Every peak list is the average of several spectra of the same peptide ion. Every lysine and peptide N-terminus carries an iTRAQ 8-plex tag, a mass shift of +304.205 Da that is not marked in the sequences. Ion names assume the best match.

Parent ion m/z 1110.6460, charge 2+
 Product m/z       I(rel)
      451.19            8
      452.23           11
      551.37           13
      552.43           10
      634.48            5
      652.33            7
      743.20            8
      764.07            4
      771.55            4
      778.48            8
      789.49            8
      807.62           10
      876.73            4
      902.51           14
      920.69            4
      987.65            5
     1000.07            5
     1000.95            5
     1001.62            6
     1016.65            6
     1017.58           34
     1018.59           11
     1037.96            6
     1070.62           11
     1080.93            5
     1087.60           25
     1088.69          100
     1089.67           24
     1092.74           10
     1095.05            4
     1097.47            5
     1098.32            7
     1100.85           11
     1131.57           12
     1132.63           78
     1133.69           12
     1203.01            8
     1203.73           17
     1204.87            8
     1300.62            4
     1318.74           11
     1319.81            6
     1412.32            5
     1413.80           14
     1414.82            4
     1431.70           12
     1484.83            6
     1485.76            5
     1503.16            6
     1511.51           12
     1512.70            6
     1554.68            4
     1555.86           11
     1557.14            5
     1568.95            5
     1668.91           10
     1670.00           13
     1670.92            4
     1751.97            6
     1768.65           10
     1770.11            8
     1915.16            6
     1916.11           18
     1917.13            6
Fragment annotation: 451.19: y1 +K, 807.62: y5, 920.69: y6 +I, 1088.69: y8 +PA, 1203.73: y9 +D, 1318.74: y10 +D, 1431.70: y11 +I, 1568.95: y12 +H, 1670.00: y13 +T, 452.23: b1 +F, 551.37: b2 +V, 652.33: b3 +T, 902.51: b5 +HI, 1017.58: b6 +D, 1132.63: b7 +D, 1300.62: b9 +PA, 1413.80: b10 +I, 1484.83: b11 +A, 1555.86: b12 +A, 778.48: b12++, 1668.91: b13 +L, 1770.11: b14 +T, 1070.62: y8-H2O, 634.48: b3-H2O, 771.55: b4-H2O, 1018.59: b6 13C, 1089.67: y8 13C, 1133.69: b7 13C, 1204.87: y9 13C, 1319.81: y10 13C, 1485.76: b11 13C, 1670.92: y13 13C
Proposed sequence: FVTHIDDPAIAALTK
Confidence in the match: high, 99%
Alternative assignments: none
Modifications: only the fixed ones
Calculated monoisotopic mass: 2219.2775 Da
Share of listed intensity explained: 67%
Residues whose order the peaks leave open: P8-A9

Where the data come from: Source species: Arabidopsis thaliana. Fragmentation type: CID. Fragment tolerance: 0.5 m/z.